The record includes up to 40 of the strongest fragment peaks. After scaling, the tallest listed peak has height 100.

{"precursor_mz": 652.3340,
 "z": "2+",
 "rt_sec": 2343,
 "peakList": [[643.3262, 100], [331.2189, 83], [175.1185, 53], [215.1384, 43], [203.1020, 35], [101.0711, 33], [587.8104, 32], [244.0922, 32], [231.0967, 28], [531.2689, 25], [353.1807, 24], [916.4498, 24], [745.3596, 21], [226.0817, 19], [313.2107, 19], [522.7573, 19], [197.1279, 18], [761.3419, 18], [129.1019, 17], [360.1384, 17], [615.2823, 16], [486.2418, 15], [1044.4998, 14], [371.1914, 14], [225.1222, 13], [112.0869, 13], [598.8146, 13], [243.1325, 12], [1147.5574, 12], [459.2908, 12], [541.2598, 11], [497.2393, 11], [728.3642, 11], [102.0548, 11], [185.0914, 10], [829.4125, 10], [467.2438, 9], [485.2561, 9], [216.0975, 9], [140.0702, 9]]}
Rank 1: EIQSTLEGDRR
Est. probability: 99%
Modified residues: none
Chemical formula: C52H90N18O21
Calculated mass: 1302.6528 Da
Mass error: +0.5 ppm
Matched intensity: 70%
Protein: LLGL scribble cell polarity complex component 2 (Llgl2, Q3TJ91)
Protein's organism: Mus musculus
Neutral mass: 1302.653 Da
What each peak is:
imm(Q) 101.0711
a_1 102.0548
imm(R-NH3) 112.0869
y_1 175.1185
a_2 215.1384
QS internal 216.0975
b_2-H2O 225.1222
b_2 243.1325
y_2-H2O 313.2107
y_2 331.2189
b_3-H2O 353.1807
b_3 371.1914
y_8^2+ 467.2438
y_4-H2O 485.2561
y_4-NH3 486.2418
y_9-NH3^2+ 522.7573
y_9^2+ 531.2689
b_5-H2O 541.2598
y_10^2+ 587.8104
y_5-NH3 615.2823
precursor-H2O^2+ 643.3262
y_6-NH3 728.3642
y_7-NH3 829.4125
y_8-NH3 916.4498
y_9-NH3 1044.4998

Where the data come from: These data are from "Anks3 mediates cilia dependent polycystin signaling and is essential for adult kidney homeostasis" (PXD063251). In terms of species, the sample is from Mus musculus. Experimental condition: strain: Pkd1 flox/flox; Pax8rtTA; TetOCre; material: primary kidney cell culture; extract: anti-Anks3 immunoprecipitate, 75 kDa gel band. Enzyme: trypsin. Spectra were acquired on Q Exactive Plus.